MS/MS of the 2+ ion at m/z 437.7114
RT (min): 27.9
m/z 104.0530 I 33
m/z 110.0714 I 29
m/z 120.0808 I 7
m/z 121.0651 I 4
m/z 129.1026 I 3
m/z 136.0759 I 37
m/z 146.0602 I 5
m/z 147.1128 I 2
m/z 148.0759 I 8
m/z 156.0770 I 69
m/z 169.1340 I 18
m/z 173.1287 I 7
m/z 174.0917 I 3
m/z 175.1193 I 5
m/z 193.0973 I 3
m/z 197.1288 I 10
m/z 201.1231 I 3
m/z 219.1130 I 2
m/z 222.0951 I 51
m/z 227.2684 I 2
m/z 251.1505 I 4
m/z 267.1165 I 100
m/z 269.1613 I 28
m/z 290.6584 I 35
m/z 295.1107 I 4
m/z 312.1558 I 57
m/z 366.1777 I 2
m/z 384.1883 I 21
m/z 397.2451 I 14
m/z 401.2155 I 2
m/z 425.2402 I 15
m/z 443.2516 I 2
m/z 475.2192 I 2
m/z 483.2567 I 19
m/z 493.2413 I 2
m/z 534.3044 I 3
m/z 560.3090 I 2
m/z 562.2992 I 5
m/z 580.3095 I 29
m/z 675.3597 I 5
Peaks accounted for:
- 156.0770: y1
- 269.1613: y2
- 384.1883: y3
- 483.2567: y4
- 580.3095: y5
- 290.6584: y5^2
- 295.1107: b2
- 251.1505: y2-H2O
- 366.1777: y3-H2O
- 562.2992: y5-H2O
- 267.1165: a2
- 169.1340: internal-PV-CO
- 197.1288: internal-PV
- 312.1558: internal-PVD
- 425.2402: internal-PVDL
- 475.2192: internal-YPVD
- 104.0530: imm. M
- 110.0714: imm. H
- 136.0759: imm. Y
Best hit: MYPVDLH (99%)
Formula: C40H59N9O11S | Explained intensity: 79% | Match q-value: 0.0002 | Residues whose order the peaks leave open: M1-Y2

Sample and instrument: Digestion of the proteins employed trypsin. The fragmentation method was HCD.